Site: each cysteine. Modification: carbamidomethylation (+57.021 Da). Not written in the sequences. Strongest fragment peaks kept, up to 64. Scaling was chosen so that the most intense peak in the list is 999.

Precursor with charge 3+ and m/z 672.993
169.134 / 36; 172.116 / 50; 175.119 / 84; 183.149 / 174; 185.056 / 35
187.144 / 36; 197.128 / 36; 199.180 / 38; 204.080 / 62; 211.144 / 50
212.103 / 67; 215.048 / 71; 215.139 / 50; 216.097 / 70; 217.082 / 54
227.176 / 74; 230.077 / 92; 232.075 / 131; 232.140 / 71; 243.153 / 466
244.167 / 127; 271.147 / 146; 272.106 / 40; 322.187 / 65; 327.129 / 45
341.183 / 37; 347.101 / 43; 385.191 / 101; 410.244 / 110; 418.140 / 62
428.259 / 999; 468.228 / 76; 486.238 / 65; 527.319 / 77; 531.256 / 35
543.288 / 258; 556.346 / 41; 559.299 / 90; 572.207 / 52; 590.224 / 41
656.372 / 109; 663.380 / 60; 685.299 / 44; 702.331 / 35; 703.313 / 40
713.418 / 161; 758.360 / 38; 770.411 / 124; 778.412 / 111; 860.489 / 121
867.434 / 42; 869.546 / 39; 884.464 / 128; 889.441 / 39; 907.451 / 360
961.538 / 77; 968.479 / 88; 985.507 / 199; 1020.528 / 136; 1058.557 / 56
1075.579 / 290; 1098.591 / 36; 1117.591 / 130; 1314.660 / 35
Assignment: ACADATLSQ[+0.9840]ITNNIDPVGR
Confidence: fairly high, 95%
Alternatives: -
Theoretical neutral mass: 2015.9582 Da | Share of listed intensity explained: 39% | Backbone bonds with an ion: 13 of 18 | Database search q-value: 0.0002 | Observed mass: 2015.957 Da
What each peak is: 175.12: y1, 232.14: y2, 428.26: y4, 543.29: y5, 656.37: y6, 770.41: y7, 884.46: y8, 985.51: y9, 1098.59: y10, 1314.66: y12, 232.08: b2, 418.14: b4, 590.22: b6, 703.31: b7, 867.43: y8-17, 968.48: y9-17, 572.21: b6-18, 685.30: b7-18, 204.08: a2, 347.10: int(CAD)

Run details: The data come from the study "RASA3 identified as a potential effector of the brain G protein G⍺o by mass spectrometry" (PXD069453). Taxonomy: Mus musculus. Conditions of this sample: material: whole brain lysate immunoprecipitate; treatment: anti-Gαo IP, GDP; dose: 100 µM nucleotide; extract: gel plug in-gel tryptic digest. The proteins underwent trypsin digestion. Instrument of acquisition: Q Exactive Plus.